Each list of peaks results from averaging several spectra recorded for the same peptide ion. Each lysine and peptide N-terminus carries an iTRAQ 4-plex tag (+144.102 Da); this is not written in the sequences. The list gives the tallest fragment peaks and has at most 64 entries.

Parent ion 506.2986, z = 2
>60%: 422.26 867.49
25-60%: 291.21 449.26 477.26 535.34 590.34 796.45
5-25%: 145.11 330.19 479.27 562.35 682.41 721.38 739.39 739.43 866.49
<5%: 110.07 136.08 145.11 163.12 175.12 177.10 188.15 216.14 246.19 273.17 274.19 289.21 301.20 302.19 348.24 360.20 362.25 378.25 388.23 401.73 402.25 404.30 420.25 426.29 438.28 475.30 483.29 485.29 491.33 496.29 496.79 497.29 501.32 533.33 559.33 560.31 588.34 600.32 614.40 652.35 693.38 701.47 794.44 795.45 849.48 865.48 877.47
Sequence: AGGFLMK
Confidence: 0.99
Close rivals: none in contention
Modified residues: only the fixed ones; Calculated mass: 1010.5827 Da; Bonds covered: 6 of 6
Peak labels: [(422.26, "y2"), (291.21, "y1"), (796.45, "y6"), (477.26, "b4"), (590.34, "b5"), (535.34, "y3"), (449.26, "a4"), (330.19, "b3"), (682.41, "y4"), (145.11, "tag ion"), (562.35, "a5"), (721.38, "b6"), (739.43, "y5"), (497.29, "p-H2O^2+"), (216.14, "b1"), (693.38, "a6"), (302.19, "a3"), (274.19, "y1-NH3"), (188.15, "a1"), (273.17, "b2")]

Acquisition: The sample was prepared from Plasmodium falciparum. MS/MS fragmentation: HCD.